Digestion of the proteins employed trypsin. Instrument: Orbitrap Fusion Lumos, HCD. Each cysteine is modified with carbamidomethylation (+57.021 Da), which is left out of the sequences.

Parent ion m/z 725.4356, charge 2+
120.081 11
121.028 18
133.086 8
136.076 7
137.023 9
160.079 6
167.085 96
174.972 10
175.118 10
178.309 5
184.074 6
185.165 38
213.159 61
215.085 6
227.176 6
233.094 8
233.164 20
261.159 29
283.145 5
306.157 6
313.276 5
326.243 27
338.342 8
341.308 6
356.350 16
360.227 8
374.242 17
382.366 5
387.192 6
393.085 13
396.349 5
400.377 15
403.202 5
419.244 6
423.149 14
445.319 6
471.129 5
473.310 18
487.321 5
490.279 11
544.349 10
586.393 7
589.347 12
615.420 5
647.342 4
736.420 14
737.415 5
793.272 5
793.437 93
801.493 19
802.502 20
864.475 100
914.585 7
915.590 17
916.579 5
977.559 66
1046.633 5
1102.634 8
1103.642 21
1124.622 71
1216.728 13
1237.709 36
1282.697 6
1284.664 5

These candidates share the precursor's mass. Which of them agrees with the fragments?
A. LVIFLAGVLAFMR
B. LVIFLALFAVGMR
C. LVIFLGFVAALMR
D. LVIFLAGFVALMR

Selected: D, LVIFLAGFVALMR.

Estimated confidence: 0.99
Ions assigned: y1 at 175.118, y2 at 306.157, y3 at 419.244, y4 at 490.279, y5 at 589.347, y6 at 736.420, y7 at 793.437, y8 at 864.475, y9 at 977.559, y10 at 1124.622, y11 at 1237.709, b2 at 213.159, b3 at 326.243, b4 at 473.310, b5 at 586.393, a2 at 185.165, a4 at 445.319, internal-IF-CO at 233.164, internal-IF at 261.159, internal-VIF at 360.227, internal-IFL at 374.242, Imm-F at 120.081